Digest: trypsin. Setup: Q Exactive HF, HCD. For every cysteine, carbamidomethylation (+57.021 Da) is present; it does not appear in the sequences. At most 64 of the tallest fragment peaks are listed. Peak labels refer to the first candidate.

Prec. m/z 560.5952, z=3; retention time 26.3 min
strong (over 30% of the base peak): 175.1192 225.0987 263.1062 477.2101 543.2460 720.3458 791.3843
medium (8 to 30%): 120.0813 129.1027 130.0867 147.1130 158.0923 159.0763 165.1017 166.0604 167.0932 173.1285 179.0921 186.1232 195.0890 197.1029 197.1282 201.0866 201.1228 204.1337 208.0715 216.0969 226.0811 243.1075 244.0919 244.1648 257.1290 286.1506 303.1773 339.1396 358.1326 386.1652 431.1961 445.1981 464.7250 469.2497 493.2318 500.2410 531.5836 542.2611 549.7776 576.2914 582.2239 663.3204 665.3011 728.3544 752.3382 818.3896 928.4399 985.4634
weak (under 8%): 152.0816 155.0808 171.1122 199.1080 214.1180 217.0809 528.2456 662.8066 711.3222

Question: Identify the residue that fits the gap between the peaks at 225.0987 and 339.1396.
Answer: Observed 114.0409, residue mass 114.0429, matched to asparagine (N).

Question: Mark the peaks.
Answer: 175.1192 (y1), 303.1773 (y2), 576.2914 (y4), 663.3204 (y5), 720.3458 (y6), 791.3843 (y7), 928.4399 (y8), 464.7250 (y8 2+), 985.4634 (y9), 493.2318 (y9 2+), 549.7776 (y10 2+), 531.5836 (y14 3+), 225.0987 (b2), 339.1396 (b3), 582.2239 (b5), 752.3382 (b7), 445.1981 (b8 2+), 158.0923 (y1-NH3), 286.1506 (y2-NH3), 662.8066 (y12-NH3 2+), 197.1029 (a2), 167.0932 (int(GH-CO)), 171.1122 (int(LG)), 195.0890 (int(GH)), 216.0969 (int(AGS)), 243.1075 (int(NQ)), 244.0919 (int(QD))

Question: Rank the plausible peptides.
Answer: SHNQDLGHAGSCLQR (99%)